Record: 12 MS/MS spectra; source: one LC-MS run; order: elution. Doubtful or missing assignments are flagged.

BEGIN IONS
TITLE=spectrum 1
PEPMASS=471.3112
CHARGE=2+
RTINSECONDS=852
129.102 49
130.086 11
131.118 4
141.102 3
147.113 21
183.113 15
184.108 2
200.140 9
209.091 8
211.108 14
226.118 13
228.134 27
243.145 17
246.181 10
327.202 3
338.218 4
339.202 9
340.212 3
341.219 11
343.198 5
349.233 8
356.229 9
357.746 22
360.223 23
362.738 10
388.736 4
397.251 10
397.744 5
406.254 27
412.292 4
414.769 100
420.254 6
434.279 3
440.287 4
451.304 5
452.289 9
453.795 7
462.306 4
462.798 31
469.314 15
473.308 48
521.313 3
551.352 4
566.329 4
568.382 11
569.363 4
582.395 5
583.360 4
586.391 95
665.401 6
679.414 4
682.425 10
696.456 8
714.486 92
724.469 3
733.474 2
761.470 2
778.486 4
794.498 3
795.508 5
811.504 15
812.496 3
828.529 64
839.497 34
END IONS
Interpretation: INKLLNVK
Certainty: 99%
Alternative assignments: none
Precursor error: +1.0 ppm; Bond coverage: 7 of 7
Peak assignments:
mz,ion
414.769,y7^2
586.391,y5
714.486,y6
828.529,y7
129.102,y1-H2O
473.308,y4
462.798,precursor-NH3^2
228.134,b2
406.254,y7-NH3^2
360.223,y3
357.746,y6^2
147.113,y1
243.145,int NK
469.314,b4
811.504,y7-NH3
211.108,b2-NH3
130.086,y1-NH3
341.219,int LLN
246.181,y2
339.202,b3-NH3
356.229,b3
200.140,a2
452.289,b4-NH3
349.233,y6-NH3^2
795.508,b7
343.198,y3-NH3
451.304,b4-H2O
582.395,b5
679.414,b6-NH3
462.306,precursor-H2O^2
569.363,y5-NH3
338.218,b3-H2O
778.486,b7-NH3
440.287,int LLNV
340.212,b6-NH3^2
327.202,int LNV

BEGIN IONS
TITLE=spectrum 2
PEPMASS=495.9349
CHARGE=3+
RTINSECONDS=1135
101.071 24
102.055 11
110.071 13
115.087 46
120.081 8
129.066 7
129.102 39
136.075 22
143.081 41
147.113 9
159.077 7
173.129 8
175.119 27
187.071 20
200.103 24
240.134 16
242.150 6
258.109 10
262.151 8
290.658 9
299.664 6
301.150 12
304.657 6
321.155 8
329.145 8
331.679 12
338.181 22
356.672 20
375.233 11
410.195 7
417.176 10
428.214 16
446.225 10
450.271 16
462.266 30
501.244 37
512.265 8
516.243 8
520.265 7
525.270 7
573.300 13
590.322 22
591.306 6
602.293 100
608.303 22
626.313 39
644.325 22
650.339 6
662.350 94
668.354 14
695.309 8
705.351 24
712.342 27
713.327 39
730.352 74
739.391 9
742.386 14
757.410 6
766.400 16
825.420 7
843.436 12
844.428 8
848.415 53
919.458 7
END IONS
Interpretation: KHMLASLDQSLSR
Certainty: 90%
Alternative assignments: none
Precursor error: +4.0 ppm; Bond coverage: 7 of 12
Peak assignments:
mz,ion
462.266,y4
175.119,y1
705.351,y6
101.071,imm(Q)
590.322,y5
668.354,b6
573.300,y5-NH3
110.071,imm(H)
375.233,y3
262.151,y2
650.339,b6-H2O

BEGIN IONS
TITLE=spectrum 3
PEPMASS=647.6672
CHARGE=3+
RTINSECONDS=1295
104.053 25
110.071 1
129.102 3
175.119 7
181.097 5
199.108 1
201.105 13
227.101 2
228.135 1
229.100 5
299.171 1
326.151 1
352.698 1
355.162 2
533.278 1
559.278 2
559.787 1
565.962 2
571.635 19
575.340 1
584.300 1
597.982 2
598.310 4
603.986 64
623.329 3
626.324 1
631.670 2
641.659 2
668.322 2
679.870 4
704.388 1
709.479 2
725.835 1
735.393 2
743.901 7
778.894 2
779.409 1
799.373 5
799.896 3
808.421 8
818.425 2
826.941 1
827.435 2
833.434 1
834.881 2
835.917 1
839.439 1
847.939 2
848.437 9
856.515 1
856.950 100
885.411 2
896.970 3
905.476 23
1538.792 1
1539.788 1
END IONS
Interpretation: MPPEQLKFHEELMRR
Certainty: 99%
Alternative assignments: none
Precursor error: +1.9 ppm; Bond coverage: 11 of 14
Peak assignments:
mz,ion
856.950,y13^2
603.986,y14^3
104.053,imm(M)
905.476,y14^2
571.635,y13^3
201.105,a2
848.437,y13-NH3^2
808.421,y12^2
743.901,y11^2
175.119,y1
229.100,b2
679.870,y10^2
896.970,y14-NH3^2
623.329,y9^2
735.393,y11-NH3^2
355.162,int PEQ
847.939,y13-H2O^2
227.101,int PE
641.659,precursor-H2O^3
559.278,y8^2
704.388,y5
575.340,y4
110.071,imm(H)
352.698,y5^2
326.151,b3
199.108,int PE-CO
833.434,y6

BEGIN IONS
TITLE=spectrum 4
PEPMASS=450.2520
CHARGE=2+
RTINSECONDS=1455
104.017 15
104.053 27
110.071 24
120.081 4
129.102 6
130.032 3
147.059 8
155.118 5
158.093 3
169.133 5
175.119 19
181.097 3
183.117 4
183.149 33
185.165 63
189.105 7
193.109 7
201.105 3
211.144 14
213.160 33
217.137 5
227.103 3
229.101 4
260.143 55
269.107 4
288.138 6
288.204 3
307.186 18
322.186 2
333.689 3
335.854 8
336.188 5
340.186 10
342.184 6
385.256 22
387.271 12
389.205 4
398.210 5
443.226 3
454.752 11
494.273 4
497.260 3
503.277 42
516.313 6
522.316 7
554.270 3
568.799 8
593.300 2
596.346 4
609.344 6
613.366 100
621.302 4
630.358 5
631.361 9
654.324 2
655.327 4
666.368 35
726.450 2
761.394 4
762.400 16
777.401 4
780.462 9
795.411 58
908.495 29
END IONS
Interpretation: QGTPLDLR
Certainty: 70%
Alternative assignments: GIDPEVIR selected as M+1 [15%]; something unlisted [15%]
More than one sequence is compatible with the scan.
Peak assignments for the leading candidate:
mz,ion
613.366,y5
175.119,y1
307.186,y5^2
516.313,y4
158.093,a2
288.204,y2

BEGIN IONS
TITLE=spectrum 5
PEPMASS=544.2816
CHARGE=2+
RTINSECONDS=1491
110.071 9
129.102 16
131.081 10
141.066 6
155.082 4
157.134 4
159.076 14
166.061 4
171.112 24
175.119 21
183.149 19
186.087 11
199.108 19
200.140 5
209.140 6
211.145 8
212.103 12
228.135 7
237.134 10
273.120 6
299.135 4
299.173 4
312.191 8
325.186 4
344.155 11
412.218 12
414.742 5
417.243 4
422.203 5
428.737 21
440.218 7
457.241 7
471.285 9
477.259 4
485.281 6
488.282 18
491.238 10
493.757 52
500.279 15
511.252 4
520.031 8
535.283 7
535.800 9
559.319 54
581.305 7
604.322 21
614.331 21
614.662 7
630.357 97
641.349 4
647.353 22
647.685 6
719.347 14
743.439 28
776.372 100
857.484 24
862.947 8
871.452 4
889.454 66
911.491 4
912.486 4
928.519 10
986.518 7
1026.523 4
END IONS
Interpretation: TPLGDINCVR
Certainty: 99%
Alternative assignments: none
Precursor error: -0.5 ppm; Bond coverage: 7 of 9
Peak assignments:
mz,ion
776.372,y7
889.454,y8
493.757,y9^2
171.112,a2
175.119,y1
604.322,y5
199.108,b2
719.347,y6
491.238,y4
312.191,b3
871.452,y8-H2O
Probable second peptide in the scan: ASANLAAALER/2 at m/z 543.80, with b2 159.076, b4 344.155, y3 417.243, b5 457.241, y4 488.282, y5 559.319, y6 630.357, y7 743.439, y8 857.484, y9 928.519

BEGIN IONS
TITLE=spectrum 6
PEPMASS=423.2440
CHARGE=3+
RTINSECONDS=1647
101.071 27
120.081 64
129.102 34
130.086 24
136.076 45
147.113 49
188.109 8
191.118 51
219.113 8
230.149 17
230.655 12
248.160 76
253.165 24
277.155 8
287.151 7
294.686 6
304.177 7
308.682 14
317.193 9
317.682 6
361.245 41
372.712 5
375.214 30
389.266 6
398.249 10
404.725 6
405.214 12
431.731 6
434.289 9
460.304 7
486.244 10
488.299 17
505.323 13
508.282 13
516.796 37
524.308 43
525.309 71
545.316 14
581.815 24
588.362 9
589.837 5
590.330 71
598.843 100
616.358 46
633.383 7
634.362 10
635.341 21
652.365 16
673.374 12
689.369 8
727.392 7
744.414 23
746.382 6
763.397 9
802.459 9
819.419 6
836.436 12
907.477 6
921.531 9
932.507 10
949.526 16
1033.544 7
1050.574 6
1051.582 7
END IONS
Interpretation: AFRLQQYLTK
Certainty: 99%
Alternative assignments: none
Precursor error: +1.4 ppm; Bond coverage: 9 of 9
Peak assignments:
mz,ion
598.843,y9^2
248.160,y2
525.309,y8^2
590.330,y9-NH3^2
120.081,imm(F)
191.118,a2
147.113,y1
616.358,b5
136.076,imm(Y)
524.308,y4
361.245,y3
516.796,y8-NH3^2
129.102,y1-H2O
375.214,b3
101.071,imm(Q)
130.086,y1-NH3
744.414,b6
635.341,y5-NH3
488.299,b4
230.149,y2-H2O
652.365,y5
308.682,b5^2
545.316,int FRLQ
405.214,int QYL
634.362,y5-H2O
398.249,int RLQ
588.362,a5
763.397,y6-NH3
188.109,b3^2
219.113,b2
277.155,int YL
304.177,int FR
727.392,b6-NH3
460.304,a4
907.477,b7
317.682,y5-H2O^2
372.712,b6^2
589.837,y9-H2O^2

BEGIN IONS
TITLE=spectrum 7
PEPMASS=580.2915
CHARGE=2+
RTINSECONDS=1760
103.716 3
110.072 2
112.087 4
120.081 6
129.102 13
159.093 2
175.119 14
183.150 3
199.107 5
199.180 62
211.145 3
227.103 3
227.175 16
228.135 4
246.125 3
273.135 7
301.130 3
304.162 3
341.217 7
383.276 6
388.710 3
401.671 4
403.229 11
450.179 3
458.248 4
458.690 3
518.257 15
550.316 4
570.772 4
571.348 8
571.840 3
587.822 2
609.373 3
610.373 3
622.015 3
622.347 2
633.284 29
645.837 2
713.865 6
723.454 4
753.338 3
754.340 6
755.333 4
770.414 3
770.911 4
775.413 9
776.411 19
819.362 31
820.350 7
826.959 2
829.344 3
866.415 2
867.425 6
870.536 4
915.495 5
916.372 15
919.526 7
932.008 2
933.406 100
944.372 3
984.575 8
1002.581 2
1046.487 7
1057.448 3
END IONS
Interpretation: LINWDDVER
Certainty: 99%
Alternative assignments: none
Precursor error: +1.3 ppm; Bond coverage: 8 of 8
Peak assignments:
mz,ion
933.406,y7
199.180,a2
819.362,y6
633.284,y5
227.175,b2
518.257,y4
916.372,y7-NH3
175.119,y1
403.229,y3
1046.487,y8
273.135,int NW-CO
341.217,b3
401.671,y6-NH3^2
112.087,imm(R-NH3)
228.135,int IN
458.690,y7-NH3^2
301.130,int NW
304.162,y2
159.093,imm(W)

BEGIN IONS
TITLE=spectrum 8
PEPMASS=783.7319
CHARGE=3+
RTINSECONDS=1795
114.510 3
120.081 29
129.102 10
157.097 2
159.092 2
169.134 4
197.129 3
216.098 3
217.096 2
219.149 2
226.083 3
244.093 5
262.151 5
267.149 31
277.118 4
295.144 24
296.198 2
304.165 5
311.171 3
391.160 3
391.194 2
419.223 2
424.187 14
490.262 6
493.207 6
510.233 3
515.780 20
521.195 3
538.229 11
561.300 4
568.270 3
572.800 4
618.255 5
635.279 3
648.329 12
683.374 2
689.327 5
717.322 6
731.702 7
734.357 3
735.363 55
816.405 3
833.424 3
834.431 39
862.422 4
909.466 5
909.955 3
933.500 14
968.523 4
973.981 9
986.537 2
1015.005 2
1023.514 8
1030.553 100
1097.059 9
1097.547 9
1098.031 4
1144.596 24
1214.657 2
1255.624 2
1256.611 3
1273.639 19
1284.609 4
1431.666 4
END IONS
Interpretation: GVFVEGRLQLDSWEDKASGQK
Certainty: 90%
Alternative assignments: none
Precursor error: -0.9 ppm; Bond coverage: 9 of 20
Peak assignments:
mz,ion
120.081,imm(F)
129.102,a2
973.981,y17^2
1097.059,y19^2
1023.514,y18^2
731.702,y19^3
490.262,y5
909.466,y16^2
304.165,b3
968.523,b9-H2O
862.422,y8
568.270,y10^2
159.092,imm(W)
157.097,b2
986.537,b9
1214.657,b11
419.223,y4
1015.005,y18-NH3^2
Probable second peptide in the scan: FFENPVVSSAVESR/2 at m/z 784.39, with y2 262.151, b2 295.144, y3 391.194, b3 424.187, b4 538.229, y5 561.300, b5 635.279, y6 648.329, y7 735.363, y8 834.431, y9 933.500, y10 1030.553, y11 1144.596, y12 1273.639

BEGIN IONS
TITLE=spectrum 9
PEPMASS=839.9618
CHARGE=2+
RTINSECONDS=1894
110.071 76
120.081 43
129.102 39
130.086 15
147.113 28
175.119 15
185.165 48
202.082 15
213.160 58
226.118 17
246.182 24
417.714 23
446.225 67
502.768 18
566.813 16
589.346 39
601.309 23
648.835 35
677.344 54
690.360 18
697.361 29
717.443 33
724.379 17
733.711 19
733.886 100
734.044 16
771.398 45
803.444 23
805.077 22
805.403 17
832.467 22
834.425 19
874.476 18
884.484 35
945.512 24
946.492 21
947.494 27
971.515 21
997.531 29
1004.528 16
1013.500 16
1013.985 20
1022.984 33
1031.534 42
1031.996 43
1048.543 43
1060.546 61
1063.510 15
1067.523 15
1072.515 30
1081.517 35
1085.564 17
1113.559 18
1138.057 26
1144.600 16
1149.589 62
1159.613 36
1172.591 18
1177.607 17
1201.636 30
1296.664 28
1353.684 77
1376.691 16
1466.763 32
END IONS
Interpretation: IVIGFTTDDKPVFAR
Certainty: 99%
Alternative assignments: none
Precursor error: +0.0 ppm; Bond coverage: 10 of 14
Peak assignments:
mz,ion
733.886,y13^2
1353.684,y12
1149.589,y10
213.160,b2
677.344,y12^2
185.165,a2
120.081,imm(F)
1048.543,y9
589.346,y5
648.835,y11^2
717.443,y6
1466.763,y13
1296.664,y11
947.494,y8
832.467,y7
175.119,y1
Probable second peptide in the scan: ETRVDAVLSNSFGFGGHNSSVIVK/3 at m/z 840.77, with y1 147.113, y2 246.182, b7 771.398, b8 884.484, b9 971.515, b10 1085.564, b11 1172.591, y12 1201.636

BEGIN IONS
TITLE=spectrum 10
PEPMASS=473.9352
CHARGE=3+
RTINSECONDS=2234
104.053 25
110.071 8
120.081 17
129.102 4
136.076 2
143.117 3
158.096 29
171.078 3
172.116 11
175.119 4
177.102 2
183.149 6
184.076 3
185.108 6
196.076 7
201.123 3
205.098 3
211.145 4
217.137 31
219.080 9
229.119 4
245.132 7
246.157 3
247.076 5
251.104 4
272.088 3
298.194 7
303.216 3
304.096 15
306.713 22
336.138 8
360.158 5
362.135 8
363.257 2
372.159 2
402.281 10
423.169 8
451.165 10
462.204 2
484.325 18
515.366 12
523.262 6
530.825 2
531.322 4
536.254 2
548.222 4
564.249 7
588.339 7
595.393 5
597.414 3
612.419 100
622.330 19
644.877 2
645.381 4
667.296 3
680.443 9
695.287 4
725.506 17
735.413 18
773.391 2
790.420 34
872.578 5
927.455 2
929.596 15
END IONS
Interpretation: MLDMGFLPIVRK
Certainty: 99%
Alternative assignments: none
Precursor error: +4.2 ppm; Bond coverage: 10 of 11
Peak assignments:
mz,ion
612.419,y5
217.137,a2
104.053,imm(M)
306.713,y5^2
725.506,y6
120.081,imm(F)
304.096,int DMG
929.596,y8
515.366,y4
402.281,y3
451.165,int DMGF
219.080,int DM-CO
336.138,int MGF
245.132,b2
588.339,y10^2
298.194,y5-NH3^2
183.149,int LP-CO
360.158,b3
872.578,y7
247.076,int DM
595.393,y5-NH3
129.102,y1-H2O
548.222,b5
229.119,int LD
211.145,int LP
695.287,b6
205.098,int GF
667.296,a6
303.216,y2
201.123,int LD-CO
530.825,y9^2
177.102,int GF-CO
644.877,y11^2
363.257,y6^2

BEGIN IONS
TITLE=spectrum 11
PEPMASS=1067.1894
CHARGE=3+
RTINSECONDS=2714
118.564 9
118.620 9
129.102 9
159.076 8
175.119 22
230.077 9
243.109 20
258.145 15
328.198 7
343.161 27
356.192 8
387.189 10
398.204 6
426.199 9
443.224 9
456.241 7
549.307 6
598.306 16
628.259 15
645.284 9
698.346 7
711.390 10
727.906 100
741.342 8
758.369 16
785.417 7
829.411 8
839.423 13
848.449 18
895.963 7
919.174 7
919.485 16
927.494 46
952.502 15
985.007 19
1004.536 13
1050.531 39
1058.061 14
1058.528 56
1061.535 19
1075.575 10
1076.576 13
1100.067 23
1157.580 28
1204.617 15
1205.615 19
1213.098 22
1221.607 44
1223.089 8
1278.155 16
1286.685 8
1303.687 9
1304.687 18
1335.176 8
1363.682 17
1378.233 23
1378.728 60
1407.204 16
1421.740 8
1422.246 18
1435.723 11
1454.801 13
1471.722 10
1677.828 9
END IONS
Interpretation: TGVESGNIQDVMDGNLDPFIEAMLRGHKR
Certainty: 99%
Alternative assignments: none
Precursor error: -2.7 ppm; Bond coverage: 16 of 28
Peak assignments:
mz,ion
727.906,y12^2
927.494,y16^2
1221.607,y21^2
1050.531,y18^2
1157.580,y20^2
343.161,int QDV
1100.067,y19^2
1213.098,y21-NH3^2
175.119,y1
985.007,y17^2
1061.535,precursor-NH3^3
1363.682,y24^2
1278.155,y22^2
1407.204,y25^2
758.369,b8
258.145,b3
628.259,b7-NH3
1454.801,y12
387.189,b4
1471.722,y26^2
645.284,b7
741.342,b8-NH3
159.076,b2
1335.176,y23^2
356.192,int NIQ
785.417,y13^2
549.307,y9^2

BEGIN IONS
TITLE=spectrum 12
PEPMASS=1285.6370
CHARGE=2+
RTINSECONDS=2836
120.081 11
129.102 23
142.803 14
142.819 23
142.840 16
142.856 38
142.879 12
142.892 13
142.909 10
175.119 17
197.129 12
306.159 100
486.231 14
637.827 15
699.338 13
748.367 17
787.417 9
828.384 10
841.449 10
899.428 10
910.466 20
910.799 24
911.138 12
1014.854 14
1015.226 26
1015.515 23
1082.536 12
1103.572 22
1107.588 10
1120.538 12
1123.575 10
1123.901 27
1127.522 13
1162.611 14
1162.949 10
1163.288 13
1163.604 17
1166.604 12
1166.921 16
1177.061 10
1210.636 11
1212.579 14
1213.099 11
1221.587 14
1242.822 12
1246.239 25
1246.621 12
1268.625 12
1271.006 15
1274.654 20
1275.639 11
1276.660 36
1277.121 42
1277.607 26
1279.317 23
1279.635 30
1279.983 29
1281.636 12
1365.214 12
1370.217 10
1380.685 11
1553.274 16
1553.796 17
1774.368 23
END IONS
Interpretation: KGQGDNVEAQMSDFTKSLTAMLAK
Certainty: 90%
Alternative assignments: none
Precursor error: +3.0 ppm; Bond coverage: 7 of 23
Peak assignments:
mz,ion
1277.121,precursor-NH3^2
129.102,y1-H2O
1221.587,y23^2
1212.579,b23^2
486.231,b5
699.338,b7
120.081,imm(F)
899.428,b9
828.384,b8
1177.061,b22^2

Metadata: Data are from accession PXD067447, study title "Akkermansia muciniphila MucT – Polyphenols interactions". This sample is of Akkermansia muciniphila ATCC BAA-835 origin. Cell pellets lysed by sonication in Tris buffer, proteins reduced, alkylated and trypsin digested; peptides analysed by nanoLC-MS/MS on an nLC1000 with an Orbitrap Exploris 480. The sample: strain: MucT (ATCC BAA-835); material: cells; medium: basal medium; treatment: vehicle control; time: 12 h. The enzyme used for digestion was trypsin. Measured on Orbitrap Exploris 480 (HCD).